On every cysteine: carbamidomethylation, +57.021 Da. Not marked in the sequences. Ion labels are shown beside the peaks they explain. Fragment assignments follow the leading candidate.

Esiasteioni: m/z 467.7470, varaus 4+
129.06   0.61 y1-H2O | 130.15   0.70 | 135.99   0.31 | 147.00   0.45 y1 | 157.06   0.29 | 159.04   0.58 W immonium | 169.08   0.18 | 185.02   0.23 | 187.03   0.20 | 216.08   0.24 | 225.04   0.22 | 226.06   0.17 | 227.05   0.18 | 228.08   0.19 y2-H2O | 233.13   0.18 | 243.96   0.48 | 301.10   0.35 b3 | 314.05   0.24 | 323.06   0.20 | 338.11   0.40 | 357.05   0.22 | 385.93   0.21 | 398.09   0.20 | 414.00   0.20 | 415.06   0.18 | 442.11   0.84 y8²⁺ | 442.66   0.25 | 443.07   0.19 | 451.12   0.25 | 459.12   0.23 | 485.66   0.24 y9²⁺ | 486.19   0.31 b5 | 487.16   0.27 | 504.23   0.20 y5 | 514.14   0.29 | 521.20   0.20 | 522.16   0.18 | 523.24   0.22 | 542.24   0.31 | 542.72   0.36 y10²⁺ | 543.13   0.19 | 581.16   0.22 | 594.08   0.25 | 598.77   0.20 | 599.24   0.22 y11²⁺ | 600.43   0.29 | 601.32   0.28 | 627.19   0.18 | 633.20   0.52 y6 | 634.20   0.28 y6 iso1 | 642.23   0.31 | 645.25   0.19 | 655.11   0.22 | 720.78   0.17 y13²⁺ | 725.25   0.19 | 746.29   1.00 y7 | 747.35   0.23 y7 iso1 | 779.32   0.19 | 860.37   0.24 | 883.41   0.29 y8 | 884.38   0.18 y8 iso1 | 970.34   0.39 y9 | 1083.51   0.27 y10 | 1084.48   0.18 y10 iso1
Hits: {"ANDKGWILSHLENSGVK": "very high, 99%"}
PTMs: none; Molecular formula: C82H130N24O26; Theoretical neutral mass: 1866.9588 Da; Intensity explained: 43%; Bonds covered: 11 of 16; Protein: Aminomethyltransferase (gcvT, Q113P0); Residues: 134-150; Species: Trichodesmium erythraeum; Precursor neutral mass: 1866.959 Da; Residues whose order the peaks leave open: A1-D3, N13-V16

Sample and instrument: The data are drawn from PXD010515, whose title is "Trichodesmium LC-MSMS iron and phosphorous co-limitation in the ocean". Material from Trichodesmium erythraeum IMS101 was analysed. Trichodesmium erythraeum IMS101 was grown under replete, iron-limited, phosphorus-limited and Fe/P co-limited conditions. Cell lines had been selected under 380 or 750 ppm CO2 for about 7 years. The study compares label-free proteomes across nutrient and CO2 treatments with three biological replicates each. Sample details: strain: IMS101. Proteolytic enzyme: trypsin. Mass spectrometer: Orbitrap Fusion. MS2 resolution: low (0.5 m/z tolerance).